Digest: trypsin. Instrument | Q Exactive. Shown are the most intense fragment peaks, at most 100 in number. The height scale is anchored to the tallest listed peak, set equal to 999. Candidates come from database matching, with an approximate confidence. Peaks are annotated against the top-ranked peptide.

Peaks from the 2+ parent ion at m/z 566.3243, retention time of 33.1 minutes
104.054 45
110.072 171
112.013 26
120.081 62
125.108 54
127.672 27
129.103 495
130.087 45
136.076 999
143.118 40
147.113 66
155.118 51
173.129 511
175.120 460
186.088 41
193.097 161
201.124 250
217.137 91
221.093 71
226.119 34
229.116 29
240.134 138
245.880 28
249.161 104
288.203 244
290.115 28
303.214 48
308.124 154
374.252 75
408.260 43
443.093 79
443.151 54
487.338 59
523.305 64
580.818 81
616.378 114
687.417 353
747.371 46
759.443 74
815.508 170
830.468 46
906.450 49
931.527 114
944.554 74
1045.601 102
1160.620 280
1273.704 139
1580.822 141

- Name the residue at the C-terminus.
  R, that is, arginine.

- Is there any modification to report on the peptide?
  None to report.

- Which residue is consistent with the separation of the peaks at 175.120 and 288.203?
  The residue mass of leucine or isoleucine (L/I) is 113.084, which matches the gap of 113.083.

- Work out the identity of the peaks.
  a2 = 173.129 | y1 = 175.120 | b2 = 201.124 | y2 = 288.203 | y6 = 759.443 | y7 = 830.468 | y8 = 931.527

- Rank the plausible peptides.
  SITADKIDIR
How sure: very strong
Probable co-eluting peptide: LSGYIDTEKAEIAKR/3 at m/z 565.31, with y2 = 303.214 | y3 = 374.252 | y4 = 487.338 | y5 = 616.378 | y6 = 687.417 | y7 = 815.508 | y8 = 944.554 | y9 = 1045.601